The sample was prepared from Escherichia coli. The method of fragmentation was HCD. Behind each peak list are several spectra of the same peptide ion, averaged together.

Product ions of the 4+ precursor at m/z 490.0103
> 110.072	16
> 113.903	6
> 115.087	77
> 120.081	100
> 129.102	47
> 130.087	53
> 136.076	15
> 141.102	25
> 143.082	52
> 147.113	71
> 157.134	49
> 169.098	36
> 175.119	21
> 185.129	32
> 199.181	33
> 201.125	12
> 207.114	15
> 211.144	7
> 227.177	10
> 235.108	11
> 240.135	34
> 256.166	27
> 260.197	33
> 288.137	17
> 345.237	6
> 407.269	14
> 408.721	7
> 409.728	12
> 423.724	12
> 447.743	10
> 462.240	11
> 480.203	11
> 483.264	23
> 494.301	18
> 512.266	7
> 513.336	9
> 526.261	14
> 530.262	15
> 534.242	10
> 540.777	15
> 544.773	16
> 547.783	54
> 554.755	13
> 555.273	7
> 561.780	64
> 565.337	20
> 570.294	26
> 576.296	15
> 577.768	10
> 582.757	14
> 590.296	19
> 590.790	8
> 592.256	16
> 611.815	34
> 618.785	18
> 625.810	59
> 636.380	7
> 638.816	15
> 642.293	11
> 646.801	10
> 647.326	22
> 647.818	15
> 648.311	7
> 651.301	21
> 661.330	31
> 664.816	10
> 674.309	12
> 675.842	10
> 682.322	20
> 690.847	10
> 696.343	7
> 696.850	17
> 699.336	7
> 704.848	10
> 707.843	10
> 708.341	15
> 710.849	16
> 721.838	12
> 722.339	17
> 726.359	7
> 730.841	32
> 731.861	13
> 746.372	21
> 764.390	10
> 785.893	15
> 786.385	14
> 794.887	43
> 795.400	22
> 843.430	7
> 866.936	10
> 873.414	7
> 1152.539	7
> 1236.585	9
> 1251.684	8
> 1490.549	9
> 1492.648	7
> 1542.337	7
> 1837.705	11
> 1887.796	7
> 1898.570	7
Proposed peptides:
* AAILPAAISFEQAAASFLK and a potassium ion in place of a proton (+37.956 Da), position not fixed by the fragments - 0.99
Explained peaks:
147.113	y1+
260.197	y2+
407.269	y3+
494.301	y4+
565.337	y5+
636.380	y6+
1236.585	y11+
618.785	y11++
710.849	y13++
746.372	y14++
794.887	y15++
143.082	b2+
256.166	b3+
129.102	y1-H2O+
130.087	y1-NH3+
409.728	y8-NH3++
785.893	y15-H2O++
786.385	y15-NH3++
115.087	a2+
240.135	internal-PAA
120.081	Imm-F
795.400	y15++ 13C